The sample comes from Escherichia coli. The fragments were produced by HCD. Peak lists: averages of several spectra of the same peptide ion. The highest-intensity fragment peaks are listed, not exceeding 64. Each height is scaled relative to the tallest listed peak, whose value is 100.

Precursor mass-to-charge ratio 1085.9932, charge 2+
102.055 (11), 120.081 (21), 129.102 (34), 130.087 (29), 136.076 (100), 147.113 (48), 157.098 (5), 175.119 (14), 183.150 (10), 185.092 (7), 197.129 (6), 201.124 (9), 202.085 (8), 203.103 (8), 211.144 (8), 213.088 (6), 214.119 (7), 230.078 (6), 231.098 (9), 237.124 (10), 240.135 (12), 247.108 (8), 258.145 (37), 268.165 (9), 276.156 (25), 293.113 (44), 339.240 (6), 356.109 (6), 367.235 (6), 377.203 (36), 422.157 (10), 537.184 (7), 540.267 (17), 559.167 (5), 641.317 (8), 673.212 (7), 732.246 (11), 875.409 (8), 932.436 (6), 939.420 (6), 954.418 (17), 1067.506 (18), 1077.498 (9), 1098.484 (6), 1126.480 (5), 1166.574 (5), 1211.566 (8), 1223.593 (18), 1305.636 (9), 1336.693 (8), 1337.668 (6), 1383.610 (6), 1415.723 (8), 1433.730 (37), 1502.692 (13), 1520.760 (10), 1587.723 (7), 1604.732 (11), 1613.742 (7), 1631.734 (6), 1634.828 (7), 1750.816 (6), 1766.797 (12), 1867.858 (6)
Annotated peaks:
mz,ion
136.076,Imm-Y
147.113,y1
293.113,b2
258.145,y2-H2O
377.203,y3
129.102,y1-H2O
130.087,y1-NH3
276.156,y2
120.081,Imm-F
540.267,y4
102.055,Imm-E
422.157,b3
183.150,internal-PL-CO
268.165,internal-PLG
1077.498,precursor-NH3++
231.098,internal-TE
203.103,internal-TE-CO
641.317,y5
211.144,internal-PL
875.409,y7
202.085,internal-NS
185.092,internal-SP
673.212,b5
1098.484,a10
1383.610,b13
932.436,y8
1631.734,b15
367.235,internal-PLGV
213.088,internal-TE-H2O
1126.480,b10
157.098,internal-GV
559.167,b4
Proposed peptide: YEEDNSPLGVIGSFTYTEK + a sodium ion in place of a proton (+21.982 Da) (site open) (0.99)
Species: Escherichia coli